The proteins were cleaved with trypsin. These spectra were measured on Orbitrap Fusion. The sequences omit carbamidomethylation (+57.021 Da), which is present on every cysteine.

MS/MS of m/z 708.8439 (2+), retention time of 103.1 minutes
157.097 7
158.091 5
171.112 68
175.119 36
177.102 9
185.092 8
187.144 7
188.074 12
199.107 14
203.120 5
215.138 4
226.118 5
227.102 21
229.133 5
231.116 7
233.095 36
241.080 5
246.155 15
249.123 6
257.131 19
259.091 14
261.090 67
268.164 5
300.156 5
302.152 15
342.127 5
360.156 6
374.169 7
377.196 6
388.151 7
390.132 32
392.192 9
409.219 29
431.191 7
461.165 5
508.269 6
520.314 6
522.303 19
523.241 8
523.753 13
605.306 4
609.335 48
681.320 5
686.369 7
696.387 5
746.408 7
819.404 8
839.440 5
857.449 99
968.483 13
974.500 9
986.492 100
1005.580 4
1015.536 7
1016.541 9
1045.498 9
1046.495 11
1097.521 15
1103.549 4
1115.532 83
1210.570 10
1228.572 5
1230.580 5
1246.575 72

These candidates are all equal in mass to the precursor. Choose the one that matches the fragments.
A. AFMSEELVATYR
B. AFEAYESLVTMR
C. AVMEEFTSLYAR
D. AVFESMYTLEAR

C, AVMEEFTSLYAR. b and y ions that find a matching peak: 2 for A, 1 for B, 12 for C and 4 for D.

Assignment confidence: confident
Assignments:
m/z 158.091: y1-NH3
m/z 171.112: b2
m/z 175.119: y1
m/z 203.120: int. VM-CO
m/z 231.116: int. VM
m/z 233.095: int. ME-CO
m/z 241.080: int. EE-H2O
m/z 246.155: y2
m/z 249.123: int. FT
m/z 259.091: int. EE
m/z 261.090: int. ME
m/z 302.152: b3
m/z 360.156: int. VME
m/z 390.132: int. MEE
m/z 392.192: y3-NH3
m/z 409.219: y3
m/z 431.191: b4
m/z 522.303: y4
m/z 609.335: y5
m/z 839.440: y7-H2O
m/z 857.449: y7
m/z 968.483: y8-H2O
m/z 986.492: y8
m/z 1097.521: y9-H2O
m/z 1115.532: y9
m/z 1228.572: y10-H2O
m/z 1246.575: y10